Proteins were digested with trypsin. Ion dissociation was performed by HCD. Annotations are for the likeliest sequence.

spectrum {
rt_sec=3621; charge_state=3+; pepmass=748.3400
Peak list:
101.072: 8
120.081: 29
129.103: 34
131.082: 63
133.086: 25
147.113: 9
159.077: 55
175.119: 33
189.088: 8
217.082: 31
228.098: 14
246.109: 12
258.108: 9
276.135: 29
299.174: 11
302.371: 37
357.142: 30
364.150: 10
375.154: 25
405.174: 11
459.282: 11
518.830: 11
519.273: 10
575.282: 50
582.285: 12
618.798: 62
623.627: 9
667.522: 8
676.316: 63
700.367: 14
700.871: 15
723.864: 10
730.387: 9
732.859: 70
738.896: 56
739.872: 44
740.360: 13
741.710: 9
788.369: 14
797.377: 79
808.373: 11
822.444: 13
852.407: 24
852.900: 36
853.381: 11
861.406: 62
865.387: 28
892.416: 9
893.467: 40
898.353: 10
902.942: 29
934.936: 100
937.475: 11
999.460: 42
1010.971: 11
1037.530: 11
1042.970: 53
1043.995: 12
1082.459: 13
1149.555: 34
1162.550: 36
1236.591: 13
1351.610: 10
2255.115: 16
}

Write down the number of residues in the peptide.
Number of residues: 20.

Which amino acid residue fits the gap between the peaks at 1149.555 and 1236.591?
The match is serine (S): gap 87.036, residue mass 87.032.

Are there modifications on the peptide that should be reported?
Yes. Present: oxidation on M15.

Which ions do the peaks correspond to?
immonium Q: 101.072
immonium F: 120.081
a2: 131.082
b2: 159.077
y1: 175.119
internal SE-CO: 189.088
internal SE: 217.082
b3-H2O: 228.098
b3: 246.109
internal QE: 258.108
internal FQ: 276.135
b4-H2O: 357.142
internal SEF: 364.150
b4: 375.154
y10 2+: 575.282
y11 2+: 618.798
y12 2+: 676.316
y13 2+: 732.859
y14-H2O 2+: 788.369
y14 2+: 797.377
y7: 822.444
y15-H2O 2+: 852.407
y15-NH3 2+: 852.900
y15 2+: 861.406
b8: 892.416
y16-CH4SO 2+: 902.942
y16 2+: 934.936
y8: 937.475
y17 2+: 999.460
y18-CH4SO 2+: 1010.971
y18 2+: 1042.970
y10: 1149.555
y11: 1236.591
y12: 1351.610

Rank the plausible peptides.
SASEFQELDSPDDTM[Oxidation]GTIKR
ID confidence: 99%
Alternatives: none

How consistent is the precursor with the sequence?
The theoretical value, m/z 748.3426, yields a relative error of -3.5 ppm.